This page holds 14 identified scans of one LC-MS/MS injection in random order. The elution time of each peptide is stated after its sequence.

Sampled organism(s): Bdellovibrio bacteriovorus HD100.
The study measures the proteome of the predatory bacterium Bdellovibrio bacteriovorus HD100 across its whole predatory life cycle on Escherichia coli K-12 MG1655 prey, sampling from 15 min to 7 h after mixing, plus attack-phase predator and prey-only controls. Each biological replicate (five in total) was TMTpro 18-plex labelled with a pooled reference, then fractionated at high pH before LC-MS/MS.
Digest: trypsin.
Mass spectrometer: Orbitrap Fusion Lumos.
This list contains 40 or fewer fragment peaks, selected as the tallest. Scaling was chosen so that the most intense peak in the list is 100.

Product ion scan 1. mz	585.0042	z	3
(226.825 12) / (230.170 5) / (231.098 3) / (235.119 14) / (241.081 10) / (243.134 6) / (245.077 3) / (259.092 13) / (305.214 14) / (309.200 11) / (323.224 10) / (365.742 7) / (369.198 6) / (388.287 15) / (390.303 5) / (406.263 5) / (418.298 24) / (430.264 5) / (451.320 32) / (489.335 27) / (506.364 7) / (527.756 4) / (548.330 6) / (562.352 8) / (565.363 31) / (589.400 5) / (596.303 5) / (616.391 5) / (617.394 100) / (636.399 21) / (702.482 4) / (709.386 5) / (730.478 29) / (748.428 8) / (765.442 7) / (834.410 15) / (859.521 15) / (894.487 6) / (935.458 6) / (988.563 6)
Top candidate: (tmtpro)-IAQIEEEANK(tmtpro) - 0.99
Labelled peaks:
(226.825 12) (?) / (230.170 5) (?) / (231.098 3) (int EE-CO) / (235.119 14) (?) / (241.081 10) (int EE-H2O) / (243.134 6) (int IE) / (245.077 3) (?) / (259.092 13) (int EE) / (305.214 14) (cleaved tag) / (309.200 11) (?) / (323.224 10) (?) / (365.742 7) (?) / (369.198 6) (?) / (388.287 15) (?) / (390.303 5) (a1) / (406.263 5) (?) / (418.298 24) (b1) / (430.264 5) (?) / (451.320 32) (y1) / (489.335 27) (b2) / (506.364 7) (?) / (527.756 4) (?) / (548.330 6) (?) / (562.352 8) (?) / (565.363 31) (y2) / (589.400 5) (a3) / (596.303 5) (?) / (616.391 5) (?) / (617.394 100) (b3) / (636.399 21) (y3) / (702.482 4) (a4) / (709.386 5) (?) / (730.478 29) (b4) / (748.428 8) (?) / (765.442 7) (y4) / (834.410 15) (?) / (859.521 15) (b5) / (894.487 6) (y5) / (935.458 6) (?) / (988.563 6) (b6)
Retention time: 62.8 min

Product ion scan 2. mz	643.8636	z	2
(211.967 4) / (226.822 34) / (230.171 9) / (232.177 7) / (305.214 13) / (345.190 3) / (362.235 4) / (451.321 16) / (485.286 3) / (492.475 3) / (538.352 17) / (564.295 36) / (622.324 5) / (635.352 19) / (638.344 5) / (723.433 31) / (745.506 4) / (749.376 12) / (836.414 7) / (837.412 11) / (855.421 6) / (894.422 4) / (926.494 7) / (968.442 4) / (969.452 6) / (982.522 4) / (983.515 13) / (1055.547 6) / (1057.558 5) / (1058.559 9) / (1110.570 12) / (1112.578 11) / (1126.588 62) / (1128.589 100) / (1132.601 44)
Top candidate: (tmtpro)-GSDGQSK(tmtpro) - 0.90
Labelled peaks:
(211.967 4) (?) / (226.822 34) (?) / (230.171 9) (?) / (232.177 7) (?) / (305.214 13) (cleaved tag) / (345.190 3) (?) / (362.235 4) (b1) / (451.321 16) (y1) / (485.286 3) (?) / (492.475 3) (?) / (538.352 17) (y2) / (564.295 36) (b3) / (622.324 5) (?) / (635.352 19) (precursor-NH3 2+) / (638.344 5) (?) / (723.433 31) (y4) / (745.506 4) (?) / (749.376 12) (b5) / (836.414 7) (b6) / (837.412 11) (?) / (855.421 6) (?) / (894.422 4) (?) / (926.494 7) (?) / (968.442 4) (?) / (969.452 6) (?) / (982.522 4) (?) / (983.515 13) (?) / (1055.547 6) (?) / (1057.558 5) (?) / (1058.559 9) (?) / (1110.570 12) (?) / (1112.578 11) (?) / (1126.588 62) (?) / (1128.589 100) (?) / (1132.601 44) (?)
Retention time: 27.2 min

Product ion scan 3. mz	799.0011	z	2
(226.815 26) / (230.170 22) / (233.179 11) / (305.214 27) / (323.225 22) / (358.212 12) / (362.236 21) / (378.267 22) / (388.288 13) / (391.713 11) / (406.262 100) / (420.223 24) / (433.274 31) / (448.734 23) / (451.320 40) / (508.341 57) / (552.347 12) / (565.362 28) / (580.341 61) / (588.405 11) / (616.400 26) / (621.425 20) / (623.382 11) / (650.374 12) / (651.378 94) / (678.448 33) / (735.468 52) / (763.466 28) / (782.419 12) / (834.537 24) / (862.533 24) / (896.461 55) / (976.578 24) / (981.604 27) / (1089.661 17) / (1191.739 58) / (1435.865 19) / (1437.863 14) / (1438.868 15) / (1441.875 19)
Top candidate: (tmtpro)-TPIFVNIGK(tmtpro) - 0.99
Labelled peaks:
(226.815 26) (?) / (230.170 22) (?) / (233.179 11) (?) / (305.214 27) (cleaved tag) / (323.225 22) (?) / (358.212 12) (int PIF) / (362.236 21) (?) / (378.267 22) (a1) / (388.288 13) (?) / (391.713 11) (?) / (406.262 100) (b1) / (420.223 24) (?) / (433.274 31) (?) / (448.734 23) (?) / (451.320 40) (y1) / (508.341 57) (y2) / (552.347 12) (?) / (565.362 28) (?) / (580.341 61) (?) / (588.405 11) (a3) / (616.400 26) (b3) / (621.425 20) (y3) / (623.382 11) (?) / (650.374 12) (?) / (651.378 94) (?) / (678.448 33) (?) / (735.468 52) (y4) / (763.466 28) (b4) / (782.419 12) (?) / (834.537 24) (y5) / (862.533 24) (b5) / (896.461 55) (?) / (976.578 24) (b6) / (981.604 27) (y6) / (1089.661 17) (b7) / (1191.739 58) (y8) / (1435.865 19) (?) / (1437.863 14) (?) / (1438.868 15) (?) / (1441.875 19) (?)
Retention time: 78.0 min

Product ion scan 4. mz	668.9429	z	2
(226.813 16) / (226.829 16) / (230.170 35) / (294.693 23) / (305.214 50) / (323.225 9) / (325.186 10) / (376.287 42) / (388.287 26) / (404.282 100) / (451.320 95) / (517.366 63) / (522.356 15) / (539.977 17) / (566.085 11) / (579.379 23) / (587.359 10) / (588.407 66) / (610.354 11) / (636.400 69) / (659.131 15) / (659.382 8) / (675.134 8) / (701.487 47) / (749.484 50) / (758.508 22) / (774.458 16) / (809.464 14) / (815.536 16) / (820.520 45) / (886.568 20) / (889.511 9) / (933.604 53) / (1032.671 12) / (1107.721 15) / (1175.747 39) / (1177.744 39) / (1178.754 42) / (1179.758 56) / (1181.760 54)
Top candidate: (tmtpro)-VLALGGAK(tmtpro) - 0.99
Labelled peaks:
(226.813 16) (?) / (226.829 16) (?) / (230.170 35) (?) / (294.693 23) (?) / (305.214 50) (cleaved tag) / (323.225 9) (?) / (325.186 10) (?) / (376.287 42) (a1) / (388.287 26) (?) / (404.282 100) (b1) / (451.320 95) (y1) / (517.366 63) (b2) / (522.356 15) (y2) / (539.977 17) (?) / (566.085 11) (?) / (579.379 23) (y3) / (587.359 10) (?) / (588.407 66) (b3) / (610.354 11) (?) / (636.400 69) (y4) / (659.131 15) (?) / (659.382 8) (?) / (675.134 8) (?) / (701.487 47) (b4) / (749.484 50) (y5) / (758.508 22) (b5) / (774.458 16) (?) / (809.464 14) (?) / (815.536 16) (b6) / (820.520 45) (y6) / (886.568 20) (b7) / (889.511 9) (?) / (933.604 53) (y7) / (1032.671 12) (?) / (1107.721 15) (?) / (1175.747 39) (?) / (1177.744 39) (?) / (1178.754 42) (?) / (1179.758 56) (?) / (1181.760 54) (?)
Retention time: 67.6 min

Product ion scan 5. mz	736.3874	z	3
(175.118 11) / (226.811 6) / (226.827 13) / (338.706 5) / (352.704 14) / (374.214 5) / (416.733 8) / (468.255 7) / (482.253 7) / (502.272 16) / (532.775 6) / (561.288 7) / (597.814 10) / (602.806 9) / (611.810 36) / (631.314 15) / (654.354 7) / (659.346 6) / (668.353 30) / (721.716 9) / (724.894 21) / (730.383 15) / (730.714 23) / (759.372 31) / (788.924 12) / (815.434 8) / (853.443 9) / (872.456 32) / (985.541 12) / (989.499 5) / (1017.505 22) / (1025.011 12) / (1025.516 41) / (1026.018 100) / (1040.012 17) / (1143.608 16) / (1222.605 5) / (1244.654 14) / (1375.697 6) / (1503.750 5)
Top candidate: (tmtpro)-RNEQMTGTILQEQQAR - 0.99
Labelled peaks:
(175.118 11) (y1) / (226.811 6) (?) / (226.827 13) (?) / (338.706 5) (?) / (352.704 14) (b3 2+) / (374.214 5) (y3) / (416.733 8) (b4 2+) / (468.255 7) (?) / (482.253 7) (b5 2+) / (502.272 16) (y4) / (532.775 6) (b6 2+) / (561.288 7) (b7 2+) / (597.814 10) (?) / (602.806 9) (b8-H2O 2+) / (611.810 36) (b8 2+) / (631.314 15) (y5) / (654.354 7) (?) / (659.346 6) (b9-H2O 2+) / (668.353 30) (b9 2+) / (721.716 9) (?) / (724.894 21) (b10 2+) / (730.383 15) (precursor-H2O 3+) / (730.714 23) (precursor-NH3 3+) / (759.372 31) (y6) / (788.924 12) (b11 2+) / (815.434 8) (b4-NH3) / (853.443 9) (b12 2+) / (872.456 32) (y7) / (985.541 12) (y8) / (989.499 5) (?) / (1017.505 22) (?) / (1025.011 12) (?) / (1025.516 41) (?) / (1026.018 100) (?) / (1040.012 17) (?) / (1143.608 16) (y10) / (1222.605 5) (b8) / (1244.654 14) (y11) / (1375.697 6) (y12) / (1503.750 5) (y13)
Retention time: 46.3 min

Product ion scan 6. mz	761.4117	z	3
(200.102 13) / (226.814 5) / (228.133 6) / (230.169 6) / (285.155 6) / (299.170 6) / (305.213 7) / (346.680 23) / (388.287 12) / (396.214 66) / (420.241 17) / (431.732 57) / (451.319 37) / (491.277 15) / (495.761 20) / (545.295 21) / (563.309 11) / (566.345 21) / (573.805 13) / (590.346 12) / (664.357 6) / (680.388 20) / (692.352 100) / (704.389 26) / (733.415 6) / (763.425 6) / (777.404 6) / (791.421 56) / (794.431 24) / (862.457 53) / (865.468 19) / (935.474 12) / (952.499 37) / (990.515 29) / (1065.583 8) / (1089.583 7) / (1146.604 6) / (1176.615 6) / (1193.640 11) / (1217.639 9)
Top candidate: (tmtpro)-GSNEVAQVGAISANNDK(tmtpro) - 0.99
Labelled peaks:
(200.102 13) (int AQ) / (226.814 5) (?) / (228.133 6) (int QV) / (230.169 6) (?) / (285.155 6) (int QVG) / (299.170 6) (int VAQ) / (305.213 7) (cleaved tag) / (346.680 23) (?) / (388.287 12) (?) / (396.214 66) (?) / (420.241 17) (?) / (431.732 57) (?) / (451.319 37) (y1) / (491.277 15) (?) / (495.761 20) (?) / (545.295 21) (b3-H2O) / (563.309 11) (b3) / (566.345 21) (y2) / (573.805 13) (?) / (590.346 12) (?) / (664.357 6) (a4) / (680.388 20) (y3) / (692.352 100) (b4) / (704.389 26) (?) / (733.415 6) (?) / (763.425 6) (a5) / (777.404 6) (y4-NH3) / (791.421 56) (b5) / (794.431 24) (y4) / (862.457 53) (b6) / (865.468 19) (y5) / (935.474 12) (y6-NH3) / (952.499 37) (y6) / (990.515 29) (b7) / (1065.583 8) (y7) / (1089.583 7) (b8) / (1146.604 6) (b9) / (1176.615 6) (y9-NH3) / (1193.640 11) (y9) / (1217.639 9) (b10)
Retention time: 53.9 min

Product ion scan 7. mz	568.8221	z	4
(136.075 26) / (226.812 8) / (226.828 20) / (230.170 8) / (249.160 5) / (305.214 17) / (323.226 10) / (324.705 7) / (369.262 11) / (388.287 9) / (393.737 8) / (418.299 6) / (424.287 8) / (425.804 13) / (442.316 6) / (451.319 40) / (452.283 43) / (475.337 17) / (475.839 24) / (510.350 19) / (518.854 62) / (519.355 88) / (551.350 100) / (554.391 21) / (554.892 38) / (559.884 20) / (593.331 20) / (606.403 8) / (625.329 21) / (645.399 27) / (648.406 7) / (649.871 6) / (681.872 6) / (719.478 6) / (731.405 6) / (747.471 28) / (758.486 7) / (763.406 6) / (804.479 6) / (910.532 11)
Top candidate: (tmtpro)-FVPVYITENM(ox)IGHK(tmtpro) - 0.99
Labelled peaks:
(136.075 26) (Imm-Y) / (226.812 8) (?) / (226.828 20) (?) / (230.170 8) (?) / (249.160 5) (?) / (305.214 17) (cleaved tag) / (323.226 10) (?) / (324.705 7) (?) / (369.262 11) (?) / (388.287 9) (?) / (393.737 8) (?) / (418.299 6) (?) / (424.287 8) (a1) / (425.804 13) (?) / (442.316 6) (?) / (451.319 40) (y1) / (452.283 43) (b1) / (475.337 17) (?) / (475.839 24) (?) / (510.350 19) (?) / (518.854 62) (?) / (519.355 88) (?) / (551.350 100) (b2) / (554.391 21) (?) / (554.892 38) (?) / (559.884 20) (?) / (593.331 20) (y8-CH4SO 2+) / (606.403 8) (?) / (625.329 21) (y8 2+) / (645.399 27) (y3) / (648.406 7) (b3) / (649.871 6) (y9-CH4SO 2+) / (681.872 6) (y9 2+) / (719.478 6) (a4) / (731.405 6) (y10-CH4SO 2+) / (747.471 28) (b4) / (758.486 7) (y4) / (763.406 6) (y10 2+) / (804.479 6) (?) / (910.532 11) (b5)
Retention time: 77.6 min

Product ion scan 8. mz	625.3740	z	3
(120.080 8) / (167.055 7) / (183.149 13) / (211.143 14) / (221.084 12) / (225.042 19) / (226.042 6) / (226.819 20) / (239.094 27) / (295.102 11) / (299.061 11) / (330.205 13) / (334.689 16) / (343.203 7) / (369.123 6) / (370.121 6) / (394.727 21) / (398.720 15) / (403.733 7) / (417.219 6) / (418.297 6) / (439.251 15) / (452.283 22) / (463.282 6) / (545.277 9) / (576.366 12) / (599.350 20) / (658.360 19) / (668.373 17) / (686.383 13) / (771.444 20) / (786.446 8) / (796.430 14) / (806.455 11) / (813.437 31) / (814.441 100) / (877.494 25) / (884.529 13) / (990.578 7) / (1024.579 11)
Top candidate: (tmtpro)-ASITEALLLLQNQR - 0.99
Labelled peaks:
(120.080 8) (?) / (167.055 7) (?) / (183.149 13) (?) / (211.143 14) (?) / (221.084 12) (?) / (225.042 19) (?) / (226.042 6) (?) / (226.819 20) (?) / (239.094 27) (?) / (295.102 11) (?) / (299.061 11) (?) / (330.205 13) (?) / (334.689 16) (?) / (343.203 7) (?) / (369.123 6) (?) / (370.121 6) (?) / (394.727 21) (?) / (398.720 15) (?) / (403.733 7) (?) / (417.219 6) (y3) / (418.297 6) (?) / (439.251 15) (?) / (452.283 22) (?) / (463.282 6) (b2) / (545.277 9) (y4) / (576.366 12) (b3) / (599.350 20) (y10 2+) / (658.360 19) (y5) / (668.373 17) (?) / (686.383 13) (?) / (771.444 20) (y6) / (786.446 8) (?) / (796.430 14) (?) / (806.455 11) (b5) / (813.437 31) (?) / (814.441 100) (?) / (877.494 25) (b6) / (884.529 13) (y7) / (990.578 7) (b7) / (1024.579 11) (?)
Retention time: 88.3 min

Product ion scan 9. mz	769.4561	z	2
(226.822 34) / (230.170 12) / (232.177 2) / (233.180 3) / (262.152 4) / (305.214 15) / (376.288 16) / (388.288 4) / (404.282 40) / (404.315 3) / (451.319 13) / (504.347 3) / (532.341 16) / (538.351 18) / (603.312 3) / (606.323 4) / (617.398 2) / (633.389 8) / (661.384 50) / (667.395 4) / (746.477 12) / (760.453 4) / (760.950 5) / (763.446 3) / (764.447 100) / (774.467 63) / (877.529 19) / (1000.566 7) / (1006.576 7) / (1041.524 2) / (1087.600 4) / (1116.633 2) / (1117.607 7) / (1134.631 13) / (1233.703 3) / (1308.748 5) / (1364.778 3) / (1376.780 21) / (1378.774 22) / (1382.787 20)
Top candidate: (tmtpro)-VQELPESK(tmtpro) - 0.99
Labelled peaks:
(226.822 34) (?) / (230.170 12) (?) / (232.177 2) (?) / (233.180 3) (?) / (262.152 4) (?) / (305.214 15) (cleaved tag) / (376.288 16) (a1) / (388.288 4) (?) / (404.282 40) (b1) / (404.315 3) (?) / (451.319 13) (y1) / (504.347 3) (a2) / (532.341 16) (b2) / (538.351 18) (y2) / (603.312 3) (?) / (606.323 4) (?) / (617.398 2) (?) / (633.389 8) (a3) / (661.384 50) (b3) / (667.395 4) (y3) / (746.477 12) (a4) / (760.453 4) (precursor-H2O 2+) / (760.950 5) (precursor-NH3 2+) / (763.446 3) (?) / (764.447 100) (y4) / (774.467 63) (b4) / (877.529 19) (y5) / (1000.566 7) (b6) / (1006.576 7) (y6) / (1041.524 2) (?) / (1087.600 4) (b7) / (1116.633 2) (?) / (1117.607 7) (y7-NH3) / (1134.631 13) (y7) / (1233.703 3) (?) / (1308.748 5) (?) / (1364.778 3) (?) / (1376.780 21) (?) / (1378.774 22) (?) / (1382.787 20) (?)
Retention time: 53.0 min

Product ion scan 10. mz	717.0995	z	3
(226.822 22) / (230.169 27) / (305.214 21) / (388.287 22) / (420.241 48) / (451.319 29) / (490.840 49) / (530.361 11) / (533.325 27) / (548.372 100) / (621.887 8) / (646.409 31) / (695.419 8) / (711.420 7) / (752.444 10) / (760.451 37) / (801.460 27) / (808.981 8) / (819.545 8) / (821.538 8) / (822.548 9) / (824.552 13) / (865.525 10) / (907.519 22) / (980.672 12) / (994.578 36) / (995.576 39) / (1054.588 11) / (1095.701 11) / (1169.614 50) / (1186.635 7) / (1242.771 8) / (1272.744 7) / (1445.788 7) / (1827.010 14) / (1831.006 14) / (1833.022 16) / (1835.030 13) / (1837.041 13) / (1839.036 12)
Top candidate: (tmtpro)-DLLNFFDK(tmtpro)PK(tmtpro) - 0.99
Labelled peaks:
(226.822 22) (?) / (230.169 27) (?) / (305.214 21) (cleaved tag) / (388.287 22) (?) / (420.241 48) (b1) / (451.319 29) (y1) / (490.840 49) (y3 2+) / (530.361 11) (y2-H2O) / (533.325 27) (b2) / (548.372 100) (y2) / (621.887 8) (y5 2+) / (646.409 31) (b3) / (695.419 8) (y6 2+) / (711.420 7) (precursor-NH3 3+) / (752.444 10) (y7 2+) / (760.451 37) (b4) / (801.460 27) (b8 2+) / (808.981 8) (y8 2+) / (819.545 8) (?) / (821.538 8) (?) / (822.548 9) (?) / (824.552 13) (?) / (865.525 10) (y9 2+) / (907.519 22) (b5) / (980.672 12) (y3) / (994.578 36) (?) / (995.576 39) (?) / (1054.588 11) (b6) / (1095.701 11) (y4) / (1169.614 50) (b7) / (1186.635 7) (?) / (1242.771 8) (y5) / (1272.744 7) (?) / (1445.788 7) (?) / (1827.010 14) (?) / (1831.006 14) (?) / (1833.022 16) (?) / (1835.030 13) (?) / (1837.041 13) (?) / (1839.036 12) (?)
Retention time: 85.5 min

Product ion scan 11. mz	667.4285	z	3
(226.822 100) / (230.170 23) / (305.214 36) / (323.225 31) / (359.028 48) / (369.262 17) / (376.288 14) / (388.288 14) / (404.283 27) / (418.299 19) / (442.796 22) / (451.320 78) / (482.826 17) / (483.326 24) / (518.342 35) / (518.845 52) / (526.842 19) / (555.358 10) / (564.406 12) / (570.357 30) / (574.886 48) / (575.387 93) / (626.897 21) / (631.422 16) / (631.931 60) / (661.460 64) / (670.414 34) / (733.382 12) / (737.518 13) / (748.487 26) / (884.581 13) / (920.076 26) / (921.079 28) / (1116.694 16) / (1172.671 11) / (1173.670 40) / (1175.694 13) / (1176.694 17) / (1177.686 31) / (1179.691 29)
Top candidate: (tmtpro)-K(tmtpro)FPASLSPIK(tmtpro) - 0.99
Labelled peaks:
(226.822 100) (?) / (230.170 23) (?) / (305.214 36) (cleaved tag) / (323.225 31) (?) / (359.028 48) (?) / (369.262 17) (b1 2+) / (376.288 14) (?) / (388.288 14) (?) / (404.283 27) (?) / (418.299 19) (?) / (442.796 22) (b2 2+) / (451.320 78) (y1) / (482.826 17) (?) / (483.326 24) (?) / (518.342 35) (?) / (518.845 52) (?) / (526.842 19) (b4 2+) / (555.358 10) (?) / (564.406 12) (y2) / (570.357 30) (b5 2+) / (574.886 48) (?) / (575.387 93) (?) / (626.897 21) (b6 2+) / (631.422 16) (?) / (631.931 60) (?) / (661.460 64) (y3) / (670.414 34) (b7 2+) / (733.382 12) (?) / (737.518 13) (b1) / (748.487 26) (y4) / (884.581 13) (b2) / (920.076 26) (?) / (921.079 28) (?) / (1116.694 16) (y8) / (1172.671 11) (?) / (1173.670 40) (?) / (1175.694 13) (?) / (1176.694 17) (?) / (1177.686 31) (?) / (1179.691 29) (?)
Retention time: 71.2 min

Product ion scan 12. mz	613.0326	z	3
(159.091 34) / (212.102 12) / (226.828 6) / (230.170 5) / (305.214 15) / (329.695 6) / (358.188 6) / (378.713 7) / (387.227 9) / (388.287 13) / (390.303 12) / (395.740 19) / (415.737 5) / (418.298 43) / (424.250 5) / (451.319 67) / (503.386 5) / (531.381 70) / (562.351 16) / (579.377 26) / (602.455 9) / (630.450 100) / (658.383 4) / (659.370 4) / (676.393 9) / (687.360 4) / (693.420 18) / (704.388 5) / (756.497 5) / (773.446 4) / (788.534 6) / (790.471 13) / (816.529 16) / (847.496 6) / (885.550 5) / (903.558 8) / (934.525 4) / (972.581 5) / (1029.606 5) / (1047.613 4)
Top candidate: (tmtpro)-ILVWSSGPNQK(tmtpro) - 0.99
Labelled peaks:
(159.091 34) (Imm-W) / (212.102 12) (int PN) / (226.828 6) (?) / (230.170 5) (?) / (305.214 15) (cleaved tag) / (329.695 6) (?) / (358.188 6) (?) / (378.713 7) (?) / (387.227 9) (y4-NH3 2+) / (388.287 13) (?) / (390.303 12) (a1) / (395.740 19) (y4 2+) / (415.737 5) (y5-NH3 2+) / (418.298 43) (b1) / (424.250 5) (y5 2+) / (451.319 67) (y1) / (503.386 5) (a2) / (531.381 70) (b2) / (562.351 16) (y2-NH3) / (579.377 26) (y2) / (602.455 9) (a3) / (630.450 100) (b3) / (658.383 4) (?) / (659.370 4) (?) / (676.393 9) (y3-NH3) / (687.360 4) (?) / (693.420 18) (y3) / (704.388 5) (?) / (756.497 5) (?) / (773.446 4) (y4-NH3) / (788.534 6) (a4) / (790.471 13) (y4) / (816.529 16) (b4) / (847.496 6) (y5) / (885.550 5) (b5-H2O) / (903.558 8) (b5) / (934.525 4) (y6) / (972.581 5) (b6-H2O) / (1029.606 5) (b7-H2O) / (1047.613 4) (b7)
Retention time: 76.6 min

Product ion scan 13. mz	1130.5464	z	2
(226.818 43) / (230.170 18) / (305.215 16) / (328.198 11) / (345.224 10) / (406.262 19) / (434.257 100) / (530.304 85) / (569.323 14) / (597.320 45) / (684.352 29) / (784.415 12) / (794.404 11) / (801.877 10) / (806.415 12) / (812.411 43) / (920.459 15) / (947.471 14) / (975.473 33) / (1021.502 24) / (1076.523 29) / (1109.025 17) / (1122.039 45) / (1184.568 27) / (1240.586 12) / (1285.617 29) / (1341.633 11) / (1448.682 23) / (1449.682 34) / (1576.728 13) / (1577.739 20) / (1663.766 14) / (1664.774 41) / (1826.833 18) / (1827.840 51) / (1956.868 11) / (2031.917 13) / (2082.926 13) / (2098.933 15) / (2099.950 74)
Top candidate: (tmtpro)-EYSQYTYTNFEGQAVR - 0.99
Labelled peaks:
(226.818 43) (?) / (230.170 18) (?) / (305.215 16) (cleaved tag) / (328.198 11) (y3-NH3) / (345.224 10) (y3) / (406.262 19) (a1) / (434.257 100) (b1) / (530.304 85) (y5) / (569.323 14) (a2) / (597.320 45) (b2) / (684.352 29) (b3) / (784.415 12) (a4) / (794.404 11) (b4-H2O) / (801.877 10) (?) / (806.415 12) (y7) / (812.411 43) (b4) / (920.459 15) (y8) / (947.471 14) (?) / (975.473 33) (b5) / (1021.502 24) (y9) / (1076.523 29) (b6) / (1109.025 17) (?) / (1122.039 45) (precursor-NH3 2+) / (1184.568 27) (y10) / (1240.586 12) (?) / (1285.617 29) (y11) / (1341.633 11) (?) / (1448.682 23) (y12) / (1449.682 34) (y12 M+1) / (1576.728 13) (y13) / (1577.739 20) (y13 M+1) / (1663.766 14) (y14) / (1664.774 41) (?) / (1826.833 18) (y15) / (1827.840 51) (?) / (1956.868 11) (?) / (2031.917 13) (?) / (2082.926 13) (?) / (2098.933 15) (?) / (2099.950 74) (?)
Retention time: 61.9 min

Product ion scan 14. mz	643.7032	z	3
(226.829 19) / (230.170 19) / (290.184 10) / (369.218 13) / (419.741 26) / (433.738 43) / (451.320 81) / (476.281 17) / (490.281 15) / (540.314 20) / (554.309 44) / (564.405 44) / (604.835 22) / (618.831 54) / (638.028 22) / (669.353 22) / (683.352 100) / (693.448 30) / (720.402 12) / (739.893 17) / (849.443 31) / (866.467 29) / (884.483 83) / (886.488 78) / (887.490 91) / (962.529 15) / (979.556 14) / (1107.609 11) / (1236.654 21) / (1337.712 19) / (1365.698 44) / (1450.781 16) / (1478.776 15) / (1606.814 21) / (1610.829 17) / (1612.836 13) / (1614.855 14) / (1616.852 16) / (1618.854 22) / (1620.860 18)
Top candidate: (tmtpro)-RFEEIQEEIK(tmtpro) - 0.99
Labelled peaks:
(226.829 19) (?) / (230.170 19) (?) / (290.184 10) (?) / (369.218 13) (b3 2+) / (419.741 26) (?) / (433.738 43) (b4 2+) / (451.320 81) (y1) / (476.281 17) (?) / (490.281 15) (b5 2+) / (540.314 20) (?) / (554.309 44) (b6 2+) / (564.405 44) (y2) / (604.835 22) (?) / (618.831 54) (b7 2+) / (638.028 22) (precursor-NH3 3+) / (669.353 22) (?) / (683.352 100) (b8 2+) / (693.448 30) (y3) / (720.402 12) (b3-NH3) / (739.893 17) (b9 2+) / (849.443 31) (b4-NH3) / (866.467 29) (b4) / (884.483 83) (?) / (886.488 78) (?) / (887.490 91) (?) / (962.529 15) (b5-NH3) / (979.556 14) (b5) / (1107.609 11) (b6) / (1236.654 21) (b7) / (1337.712 19) (?) / (1365.698 44) (b8) / (1450.781 16) (y9-H2O) / (1478.776 15) (b9) / (1606.814 21) (?) / (1610.829 17) (?) / (1612.836 13) (?) / (1614.855 14) (?) / (1616.852 16) (?) / (1618.854 22) (?) / (1620.860 18) (?)
Retention time: 61.8 min